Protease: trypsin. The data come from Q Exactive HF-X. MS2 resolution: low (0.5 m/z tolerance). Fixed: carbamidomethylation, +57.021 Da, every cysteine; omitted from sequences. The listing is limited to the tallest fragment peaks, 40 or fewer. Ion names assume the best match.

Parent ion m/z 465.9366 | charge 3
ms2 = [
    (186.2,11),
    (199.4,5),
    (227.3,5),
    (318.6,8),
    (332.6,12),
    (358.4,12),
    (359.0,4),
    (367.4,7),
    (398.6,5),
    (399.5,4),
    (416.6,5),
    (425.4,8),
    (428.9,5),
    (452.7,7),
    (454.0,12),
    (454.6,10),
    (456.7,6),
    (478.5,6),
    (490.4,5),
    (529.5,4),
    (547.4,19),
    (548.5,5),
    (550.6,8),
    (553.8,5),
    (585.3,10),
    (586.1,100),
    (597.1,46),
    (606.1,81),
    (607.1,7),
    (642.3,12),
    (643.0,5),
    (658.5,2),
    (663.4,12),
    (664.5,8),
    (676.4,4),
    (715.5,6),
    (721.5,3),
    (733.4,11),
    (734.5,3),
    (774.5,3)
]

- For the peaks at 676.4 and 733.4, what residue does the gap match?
  It works out to 57.0, which fits glycine (G) (residue mass 57.0).

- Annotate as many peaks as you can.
  490.4: y(4); 547.4: y(5); 676.4: y(6); 733.4: y(7); 367.4: y(7)²⁺; 606.1: y(12)²⁺; 186.2: b(2); 663.4: b(7); 332.6: b(7)²⁺; 425.4: b(9)²⁺; 454.0: b(10)²⁺; 658.5: y(6)-H2O; 358.4: y(7)-H2O²⁺; 597.1: y(12)-H2O²⁺; 548.5: y(5) M+1; 734.5: y(7) M+1

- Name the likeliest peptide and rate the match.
  GKPPIGIGEGTTIR (confidence 0.99)

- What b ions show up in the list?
  b2, b7, b9 and b10.

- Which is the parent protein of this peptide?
  Glucose-1-phosphate adenylyltransferase (glgC, B1XLF1, Picosynechococcus sp.), residues 363 to 376.

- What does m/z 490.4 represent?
  The peak at m/z 490.4 comes from y(4), that is, the last 4 residues (TTIR), charge 1+.